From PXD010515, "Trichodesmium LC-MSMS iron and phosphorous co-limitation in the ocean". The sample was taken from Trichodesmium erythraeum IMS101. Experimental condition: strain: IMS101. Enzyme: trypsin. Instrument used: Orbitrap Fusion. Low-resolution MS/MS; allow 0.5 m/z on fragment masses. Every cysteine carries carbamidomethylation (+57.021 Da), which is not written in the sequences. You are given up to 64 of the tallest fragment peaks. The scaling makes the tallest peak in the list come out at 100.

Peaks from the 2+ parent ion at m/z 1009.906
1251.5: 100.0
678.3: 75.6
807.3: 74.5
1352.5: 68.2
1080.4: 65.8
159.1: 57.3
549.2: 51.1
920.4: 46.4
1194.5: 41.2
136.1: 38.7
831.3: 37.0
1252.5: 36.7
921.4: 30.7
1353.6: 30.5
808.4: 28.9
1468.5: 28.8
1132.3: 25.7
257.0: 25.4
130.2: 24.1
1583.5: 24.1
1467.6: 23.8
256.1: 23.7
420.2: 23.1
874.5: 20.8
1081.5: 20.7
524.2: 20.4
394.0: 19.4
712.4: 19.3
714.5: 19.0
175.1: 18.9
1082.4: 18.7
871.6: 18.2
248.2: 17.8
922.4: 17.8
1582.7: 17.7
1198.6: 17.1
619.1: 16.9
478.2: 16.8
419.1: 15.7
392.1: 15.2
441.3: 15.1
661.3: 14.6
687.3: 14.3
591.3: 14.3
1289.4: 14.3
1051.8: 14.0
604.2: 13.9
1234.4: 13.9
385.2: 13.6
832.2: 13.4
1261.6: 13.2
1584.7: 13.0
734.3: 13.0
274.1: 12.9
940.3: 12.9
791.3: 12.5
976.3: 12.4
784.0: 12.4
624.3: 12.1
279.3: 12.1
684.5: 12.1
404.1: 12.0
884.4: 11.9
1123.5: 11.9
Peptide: WSYDDTGNCLEEASSER
P(correct): 0.99
Calculated monoisotopic mass: 2017.7960 Da
Intensity explained: 58%
Bonds covered: 13 of 16
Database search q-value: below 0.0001
Source protein: MobA-like NTP transferase domain-containing protein (Tery_3106, Q10ZT5)
Protein positions: 136-152
Protein's organism: Trichodesmium erythraeum
Order taken from the database: W1-S2, S14-E16
Ions assigned: immonium Y (136.1); y1 (175.1); b2-H2O (256.1); b2-NH3 (257.0); b2 (274.1); b3-H2O (419.1); y4 (478.2); a4 (524.2); y5 (549.2); y6-NH3 (661.3); y6 (678.3); y13++ (734.3); y7 (807.3); y7 13C (808.4); y8 (920.4); y8 13C (921.4); y9 (1080.4); y9 13C (1081.5); y10 (1194.5); y11-NH3 (1234.4); y11 (1251.5); y11 13C (1252.5); y12 (1352.5); y12 13C (1353.6); y13 (1467.6); y14 (1582.7)